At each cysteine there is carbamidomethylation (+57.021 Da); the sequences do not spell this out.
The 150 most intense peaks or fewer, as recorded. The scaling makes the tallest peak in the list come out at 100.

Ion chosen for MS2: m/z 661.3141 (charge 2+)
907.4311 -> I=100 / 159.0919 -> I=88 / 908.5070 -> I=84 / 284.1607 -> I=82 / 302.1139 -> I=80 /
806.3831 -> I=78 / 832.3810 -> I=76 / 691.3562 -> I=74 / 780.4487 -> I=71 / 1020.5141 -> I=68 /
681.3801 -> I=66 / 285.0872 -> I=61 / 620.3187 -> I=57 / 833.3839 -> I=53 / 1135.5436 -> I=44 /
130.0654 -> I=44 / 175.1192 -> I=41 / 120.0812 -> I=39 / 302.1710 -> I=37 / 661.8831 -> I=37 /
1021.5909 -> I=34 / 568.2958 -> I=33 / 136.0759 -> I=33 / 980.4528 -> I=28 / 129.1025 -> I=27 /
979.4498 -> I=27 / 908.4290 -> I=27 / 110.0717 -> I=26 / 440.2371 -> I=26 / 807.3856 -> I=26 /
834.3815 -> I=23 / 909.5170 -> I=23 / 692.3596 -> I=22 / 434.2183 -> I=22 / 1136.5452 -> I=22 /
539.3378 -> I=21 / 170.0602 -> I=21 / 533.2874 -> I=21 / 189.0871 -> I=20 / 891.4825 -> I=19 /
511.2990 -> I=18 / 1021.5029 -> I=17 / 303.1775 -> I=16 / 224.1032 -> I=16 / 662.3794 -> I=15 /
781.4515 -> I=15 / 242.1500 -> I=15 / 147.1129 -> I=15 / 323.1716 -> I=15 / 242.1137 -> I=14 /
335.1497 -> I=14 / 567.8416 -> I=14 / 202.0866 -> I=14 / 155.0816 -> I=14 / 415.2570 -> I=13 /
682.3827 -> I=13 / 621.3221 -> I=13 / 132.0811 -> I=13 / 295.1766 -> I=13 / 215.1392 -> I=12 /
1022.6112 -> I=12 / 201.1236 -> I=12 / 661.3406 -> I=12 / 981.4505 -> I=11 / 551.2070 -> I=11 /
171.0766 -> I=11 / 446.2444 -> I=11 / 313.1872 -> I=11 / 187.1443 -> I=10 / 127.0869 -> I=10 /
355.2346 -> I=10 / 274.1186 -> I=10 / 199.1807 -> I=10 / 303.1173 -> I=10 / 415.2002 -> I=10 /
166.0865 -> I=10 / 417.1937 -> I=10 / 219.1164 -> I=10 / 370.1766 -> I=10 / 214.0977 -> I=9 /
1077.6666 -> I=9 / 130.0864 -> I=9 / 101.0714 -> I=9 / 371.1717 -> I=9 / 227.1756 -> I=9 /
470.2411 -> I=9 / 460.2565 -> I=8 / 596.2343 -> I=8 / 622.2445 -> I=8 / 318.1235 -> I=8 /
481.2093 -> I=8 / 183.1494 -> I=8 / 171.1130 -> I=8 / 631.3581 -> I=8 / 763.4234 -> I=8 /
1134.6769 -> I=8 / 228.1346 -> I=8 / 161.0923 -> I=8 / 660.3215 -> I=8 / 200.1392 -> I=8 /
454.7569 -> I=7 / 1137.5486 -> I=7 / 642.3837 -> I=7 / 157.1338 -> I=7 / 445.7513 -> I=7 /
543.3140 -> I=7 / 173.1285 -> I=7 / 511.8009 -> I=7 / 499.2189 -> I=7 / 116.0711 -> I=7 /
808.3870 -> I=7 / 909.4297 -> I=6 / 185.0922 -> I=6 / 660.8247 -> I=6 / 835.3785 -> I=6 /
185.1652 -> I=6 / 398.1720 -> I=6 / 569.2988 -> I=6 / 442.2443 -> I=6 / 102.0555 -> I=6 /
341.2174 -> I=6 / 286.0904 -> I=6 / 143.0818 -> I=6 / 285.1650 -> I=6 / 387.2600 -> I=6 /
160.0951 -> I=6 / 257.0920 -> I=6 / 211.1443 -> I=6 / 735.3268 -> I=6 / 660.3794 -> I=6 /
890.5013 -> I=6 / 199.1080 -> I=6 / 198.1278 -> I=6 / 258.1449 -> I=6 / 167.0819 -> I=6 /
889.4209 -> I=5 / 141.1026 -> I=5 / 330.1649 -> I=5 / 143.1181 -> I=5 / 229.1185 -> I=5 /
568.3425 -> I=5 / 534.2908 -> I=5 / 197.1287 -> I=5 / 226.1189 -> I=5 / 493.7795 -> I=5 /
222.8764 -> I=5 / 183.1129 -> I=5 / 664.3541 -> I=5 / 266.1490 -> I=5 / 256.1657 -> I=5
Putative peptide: WDLTDASVVCR
Match confidence: 0.99
Other possibilities: none in contention
Modified residues: only the fixed ones | Formula: C56H88N16O19S | Matched intensity: 33% | Source protein: Galectin-3-binding protein (LGALS3BP, Q08380) | Location: 53-63 | Precursor neutral mass: 1320.614 Da | Stretches of unproven order: none
Fragment matches: {"159.0919": "W immonium", "160.0951": "W immonium M+1", "175.1192": "y1", "258.1449": "ASV internal", "274.1186": "a2", "302.1139": "b2", "303.1173": "b2 M+1", "318.1235": "y2-NH3", "330.1649": "DLT internal", "335.1497": "y2", "415.2002": "b3", "417.1937": "y3-NH3", "434.2183": "y3", "533.2874": "y4", "534.2908": "y4 M+1", "620.3187": "y5", "621.3221": "y5 M+1", "691.3562": "y6", "692.3596": "y6 M+1", "806.3831": "y7", "807.3856": "y7 M+1", "808.3870": "y7 M+2", "889.4209": "y8-H2O", "907.4311": "y8", "908.4290": "y8 M+1", "909.4297": "y8 M+2", "1020.5141": "y9", "1135.5436": "y10", "1136.5452": "y10 M+1", "1137.5486": "y10 M+2"}
Likely also present: STLLQVLQHQR (2+, m/z 661.88): b2 189.0871, b3 302.1710, y2 303.1775, b4 415.2570, y3 440.2371, b5 543.3140, y4 568.2958, b6 642.3837, y5 681.3801, y6 780.4487, y7 908.5070, y8 1021.5909, y9 1134.6769

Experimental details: The sample analysed here came from Homo sapiens. The sample: material: bladder tissue; method: LC-MS/MS, Q Exactive HF. Fragmentation = HCD.